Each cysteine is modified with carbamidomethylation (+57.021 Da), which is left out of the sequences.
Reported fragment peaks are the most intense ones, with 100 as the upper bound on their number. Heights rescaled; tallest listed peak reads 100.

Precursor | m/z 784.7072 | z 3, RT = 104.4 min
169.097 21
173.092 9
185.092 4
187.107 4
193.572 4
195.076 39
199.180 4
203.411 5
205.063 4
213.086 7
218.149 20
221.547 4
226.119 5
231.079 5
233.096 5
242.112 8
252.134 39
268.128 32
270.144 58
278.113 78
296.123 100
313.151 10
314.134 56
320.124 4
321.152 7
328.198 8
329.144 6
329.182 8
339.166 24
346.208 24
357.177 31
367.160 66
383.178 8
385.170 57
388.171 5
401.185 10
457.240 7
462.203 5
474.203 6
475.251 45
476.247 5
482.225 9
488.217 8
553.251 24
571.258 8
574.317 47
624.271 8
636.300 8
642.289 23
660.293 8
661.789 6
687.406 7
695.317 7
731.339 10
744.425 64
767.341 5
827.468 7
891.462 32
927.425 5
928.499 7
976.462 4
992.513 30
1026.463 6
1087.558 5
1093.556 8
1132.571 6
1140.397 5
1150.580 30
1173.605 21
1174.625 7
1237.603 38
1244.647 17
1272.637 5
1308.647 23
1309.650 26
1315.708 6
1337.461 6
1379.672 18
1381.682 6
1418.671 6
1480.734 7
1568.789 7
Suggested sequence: (-17.03)-QTTAPATMSTAASGTTM(+15.99)GLVEQAK, probability 99%
Modifications: cyclisation to pyroglutamate on the N-terminus and oxidation on M17 | Calculated mass: 2351.0985 Da | Share of listed intensity explained: 73% | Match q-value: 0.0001 | Protein: Calcium/calmodulin-dependent protein kinase type II subunit beta (Camk2b, P28652) | Location: 319-342 | Species: Mus musculus | Residues the ladder does not order: Q1-T2, A6-S9, A23-K24
Fragment assignments: 296.123 -> b3-18, 367.160 -> b4-18, 744.425 -> y7, 270.144 -> int TAP, 385.170 -> b4, 314.134 -> b3, 574.317 -> y5, 475.251 -> y4, 195.076 -> b2-18, 252.134 -> int TAP-18, 1237.603 -> y12, 891.462 -> y8, 357.177 -> a4, 1150.580 -> y11, 992.513 -> y9, 1309.650 -> y13 isotope, 346.208 -> y3, 1308.647 -> y13, 169.097 -> int AP, 1173.605 -> y12-64, 218.149 -> y2, 1379.672 -> y14, 1244.647 -> y13-64, 401.185 -> int PATM, 173.092 -> int TA, 482.225 -> b5, 636.300 -> b7-18, 329.182 -> y3-17, 488.217 -> int PATMS, 1093.556 -> y10, 328.198 -> y3-18, 457.240 -> y4-18, 687.406 -> y6, 213.086 -> b2, 1480.734 -> y15, 329.144 -> int EQA, 1132.571 -> y11-18, 1026.463 -> b11-18, 767.341 -> b8-18, 233.096 -> int TM, 927.425 -> y19-17(2+), 185.092 -> a2, 205.063 -> int M(+15.99)G

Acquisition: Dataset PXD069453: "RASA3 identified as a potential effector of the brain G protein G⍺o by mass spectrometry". The sample analysed here came from Mus musculus. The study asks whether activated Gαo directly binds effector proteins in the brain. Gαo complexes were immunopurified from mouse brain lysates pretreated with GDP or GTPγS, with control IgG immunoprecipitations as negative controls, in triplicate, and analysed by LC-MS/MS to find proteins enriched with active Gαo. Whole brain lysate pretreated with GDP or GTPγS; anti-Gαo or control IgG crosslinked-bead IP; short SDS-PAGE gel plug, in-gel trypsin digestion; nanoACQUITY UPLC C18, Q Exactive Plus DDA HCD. Experimental condition: material: whole brain lysate immunoprecipitate; treatment: anti-Gαo IP, GDP; dose: 100 µM nucleotide; extract: gel plug in-gel tryptic digest. Digestion: trypsin. Fragmentation: HCD; instrument: Q Exactive Plus.